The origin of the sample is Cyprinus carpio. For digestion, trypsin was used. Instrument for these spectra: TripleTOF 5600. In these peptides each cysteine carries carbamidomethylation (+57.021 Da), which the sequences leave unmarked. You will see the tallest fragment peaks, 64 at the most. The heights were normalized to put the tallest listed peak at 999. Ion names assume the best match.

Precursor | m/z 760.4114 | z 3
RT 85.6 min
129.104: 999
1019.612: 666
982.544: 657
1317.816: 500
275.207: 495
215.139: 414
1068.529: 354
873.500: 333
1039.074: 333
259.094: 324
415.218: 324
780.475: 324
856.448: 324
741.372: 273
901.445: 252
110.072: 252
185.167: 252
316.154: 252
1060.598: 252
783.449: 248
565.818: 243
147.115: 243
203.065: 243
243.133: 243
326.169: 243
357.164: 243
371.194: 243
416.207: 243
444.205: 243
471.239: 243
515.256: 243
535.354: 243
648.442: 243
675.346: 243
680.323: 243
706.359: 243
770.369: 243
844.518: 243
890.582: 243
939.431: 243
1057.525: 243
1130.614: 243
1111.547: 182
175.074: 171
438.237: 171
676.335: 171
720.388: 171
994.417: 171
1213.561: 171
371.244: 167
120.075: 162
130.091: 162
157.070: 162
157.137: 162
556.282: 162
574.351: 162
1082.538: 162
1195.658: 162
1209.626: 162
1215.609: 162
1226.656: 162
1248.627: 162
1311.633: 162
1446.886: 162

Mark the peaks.
* 129.104 = y1-H2O
* 147.115 = y1
* 175.074 = a2
* 203.065 = b2
* 275.207 = y2
* 316.154 = b3
* 371.194 = int(QIE)
* 535.354 = y4
* 574.351 = y9++
* 648.442 = y5
* 780.475 = y13++
* 844.518 = y14++
* 890.582 = y7
* 982.544 = y16++
* 1019.612 = y8
* 1039.074 = y17++
* 1317.816 = y11

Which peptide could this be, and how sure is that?
SDLEM[Oxidation]QIEGLKEELIFLKK, confident, 99%

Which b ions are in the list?
b2 and b3.